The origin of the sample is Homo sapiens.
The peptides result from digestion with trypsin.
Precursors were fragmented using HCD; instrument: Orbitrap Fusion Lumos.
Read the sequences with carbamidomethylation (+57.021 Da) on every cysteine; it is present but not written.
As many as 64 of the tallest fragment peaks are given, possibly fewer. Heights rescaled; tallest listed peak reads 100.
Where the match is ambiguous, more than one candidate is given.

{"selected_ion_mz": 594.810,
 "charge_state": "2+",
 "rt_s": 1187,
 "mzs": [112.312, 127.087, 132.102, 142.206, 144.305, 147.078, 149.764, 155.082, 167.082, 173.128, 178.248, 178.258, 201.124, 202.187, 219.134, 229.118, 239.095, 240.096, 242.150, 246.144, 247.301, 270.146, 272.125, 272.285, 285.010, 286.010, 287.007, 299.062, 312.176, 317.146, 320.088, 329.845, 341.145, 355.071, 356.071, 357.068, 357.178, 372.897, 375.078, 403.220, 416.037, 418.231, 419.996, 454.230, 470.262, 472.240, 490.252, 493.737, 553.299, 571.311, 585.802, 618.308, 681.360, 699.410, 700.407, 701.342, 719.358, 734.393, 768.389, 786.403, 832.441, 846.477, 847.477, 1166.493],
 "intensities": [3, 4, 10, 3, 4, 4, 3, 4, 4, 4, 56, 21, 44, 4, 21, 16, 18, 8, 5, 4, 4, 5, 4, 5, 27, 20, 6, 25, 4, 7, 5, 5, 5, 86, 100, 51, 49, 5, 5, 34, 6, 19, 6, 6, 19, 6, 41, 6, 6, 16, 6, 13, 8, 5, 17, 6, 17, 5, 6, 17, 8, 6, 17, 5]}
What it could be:
* EVQLTQTIEGA | tentative
* EVQLQTTIEGA | speculative
The order of two neighbouring residues is in doubt.
Observed mass: 1187.605 Da
Annotation (top candidate):
147.078 → y2
201.124 → a2
229.118 → b2
357.178 → b3
470.262 → b4
472.240 → y5-18
490.252 → y5
553.299 → b5-18
571.311 → b5
585.802 → precursor-18^2
618.308 → y6
681.360 → b6-18
701.342 → y7-18
719.358 → y7
832.441 → y8